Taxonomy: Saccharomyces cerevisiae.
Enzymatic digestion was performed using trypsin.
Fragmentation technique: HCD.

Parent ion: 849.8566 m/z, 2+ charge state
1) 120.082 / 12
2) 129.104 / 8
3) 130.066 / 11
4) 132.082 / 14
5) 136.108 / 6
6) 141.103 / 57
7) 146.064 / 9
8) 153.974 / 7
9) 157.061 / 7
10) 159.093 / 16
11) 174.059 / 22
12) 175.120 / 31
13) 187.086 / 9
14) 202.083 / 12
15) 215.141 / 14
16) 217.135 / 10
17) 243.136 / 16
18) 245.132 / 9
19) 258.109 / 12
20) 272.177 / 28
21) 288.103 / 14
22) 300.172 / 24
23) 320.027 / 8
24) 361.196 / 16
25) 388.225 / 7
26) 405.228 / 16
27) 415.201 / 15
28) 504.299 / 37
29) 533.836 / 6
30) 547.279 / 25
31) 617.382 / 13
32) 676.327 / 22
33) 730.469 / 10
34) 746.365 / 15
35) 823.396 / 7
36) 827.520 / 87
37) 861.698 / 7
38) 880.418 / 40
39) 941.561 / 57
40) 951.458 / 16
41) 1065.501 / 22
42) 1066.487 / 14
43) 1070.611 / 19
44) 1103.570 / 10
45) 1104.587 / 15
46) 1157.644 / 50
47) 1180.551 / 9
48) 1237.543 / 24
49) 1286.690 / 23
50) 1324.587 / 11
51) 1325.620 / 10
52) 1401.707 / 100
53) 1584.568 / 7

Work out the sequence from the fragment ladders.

The precursor sits at m/z 849.8566 with charge 2+, so the neutral mass is 1697.699 Da.

Here is the y series, read from the C-terminus and starting from water plus a proton (19.018):
y1 175.120: +156.102 = R
y2 361.196: +186.076 = W
y3 547.279: +186.083 = W
y4 676.327: +129.048 = E
y5 823.396: +147.069 = F
y6 880.418: +57.022 = G
y7 951.458: +71.040 = A
y8 1065.501: +114.043 = N
y10 1237.543: +172.042 = maybe D + G; order not shown
y11 1324.587: +87.044 = S
How far from the last y ion to MH+? 374.12 = an unresolved gap

b ions read from the N-terminal end; the starting point is a proton (1.007):
b1 174.059: +173.052 = M with the terminal +42.01
b2 288.103: +114.044 = N

Between the cleavages of b 288.103 and y 1324.587, by the precursor mass: 87.02 = S

So far the sequence reads [Acetyl]-MNSS[gap 172.042]NAGFEWWR, with masses in place of the unread parts.

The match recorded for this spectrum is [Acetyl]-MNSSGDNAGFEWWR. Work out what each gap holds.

172.042 = GD (calculated 172.048)
Peptide mass: 1697.689 Da (calculated).

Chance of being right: 99%
Identified fragments:
| m/z | ion |
|---|---|
| 880.418 | y6 |
| 175.120 | y1 |
| 547.279 | y3 |
| 1237.543 | y10 |
| 1065.501 | y8 |
| 676.327 | y4 |
| 174.059 | b1 |
| 361.196 | y2 |
| 951.458 | y7 |
| 159.093 | Imm-W |
| 288.103 | b2 |
| 120.082 | Imm-F |
| 1324.587 | y11 |
| 146.064 | a1 |
| 823.396 | y5 |